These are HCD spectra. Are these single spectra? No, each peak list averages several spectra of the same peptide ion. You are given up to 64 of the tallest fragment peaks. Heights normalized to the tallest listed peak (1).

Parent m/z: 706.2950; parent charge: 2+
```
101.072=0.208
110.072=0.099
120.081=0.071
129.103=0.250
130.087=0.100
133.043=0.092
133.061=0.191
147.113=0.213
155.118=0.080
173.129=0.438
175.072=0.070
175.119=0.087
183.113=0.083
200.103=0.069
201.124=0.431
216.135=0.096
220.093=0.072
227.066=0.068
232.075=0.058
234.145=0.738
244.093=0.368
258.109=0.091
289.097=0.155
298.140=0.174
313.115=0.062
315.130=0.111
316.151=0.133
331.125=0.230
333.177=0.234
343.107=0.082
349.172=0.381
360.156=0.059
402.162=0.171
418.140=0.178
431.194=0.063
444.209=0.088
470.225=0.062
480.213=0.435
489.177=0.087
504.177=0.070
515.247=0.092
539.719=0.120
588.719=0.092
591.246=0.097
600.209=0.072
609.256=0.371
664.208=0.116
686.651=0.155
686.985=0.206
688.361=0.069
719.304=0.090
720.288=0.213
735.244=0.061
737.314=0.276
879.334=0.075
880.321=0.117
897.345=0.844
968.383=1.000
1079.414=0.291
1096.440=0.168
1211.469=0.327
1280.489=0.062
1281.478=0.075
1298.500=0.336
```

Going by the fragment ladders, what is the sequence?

For precursor m/z 706.2950 and charge 2+: neutral mass 1410.575 Da.

y series, read from the C-terminus, starting from water plus a proton (19.018):
y1 147.113: +128.095 = K
y2 234.145: +87.032 = S
y3 349.172: +115.027 = D
y4 480.213: +131.041 = M
y5 609.256: +129.043 = E
y6 737.314: +128.058 = Q
y? 897.345: +160.031 = possibly C + G (order not shown)
y? 968.383: +71.038 = A
y? 1096.440: +128.057 = Q
y? 1211.469: +115.029 = D
y? 1298.500: +87.031 = S
Gap from the last y ion to MH+: 113.08 = L/I

b ladder from the N-terminus, baseline proton = 1.007:
b2 201.124: +200.117 = possibly L/I + S, or T + V (order not shown)
b3 316.151: +115.027 = D
b4 444.209: +128.058 = Q
b5 515.247: +71.038 = A

So far the sequence reads LSDQA[gap 160.031]QEMDSK, with masses in place of the unread parts. Mass does not tell L from I, so L stands for either.

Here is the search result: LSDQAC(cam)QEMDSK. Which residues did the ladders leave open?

Gap 160.031 -> C(cam) (160.031)
Peptide mass: 1410.576 Da (calculated).

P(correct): 0.99
Fragment matches:
y1 +K: 147.113
y2 +S: 234.145
y3 +D: 349.172
y4 +M: 480.213
y5 +E: 609.256
y6 +Q: 737.314
y7 +C(cam): 897.345
y8 +A: 968.383
y9 +Q: 1096.440
y10 +D: 1211.469
y11 +S: 1298.500
b2 +LS: 201.124
b3 +D: 316.151
b4 +Q: 444.209
b5 +A: 515.247
y1-H2O: 129.103
y1-NH3: 130.087
y2-H2O: 216.135
y5-H2O: 591.246
y6-H2O: 719.304
y6-NH3: 720.288
y6-H2O++: 360.156
y7-H2O: 879.334
y7-NH3: 880.321
y9-NH3: 1079.414
y9-H2O++: 539.719
y11-H2O: 1280.489
y11-NH3: 1281.478
b2-H2O: 183.113
b3-H2O: 298.140
a2: 173.129
int QA: 200.103
int AC(cam): 232.075
int DQ: 244.093
int QE: 258.109
int C(cam)Q: 289.097
int SDQ-H2O: 313.115
int DQA: 315.130
int SDQ: 331.125
int SDQA: 402.162
int C(cam)QE: 418.140
int AC(cam)QE: 489.177
int QEMD: 504.177
imm(Q): 101.072
imm(C(cam)): 133.043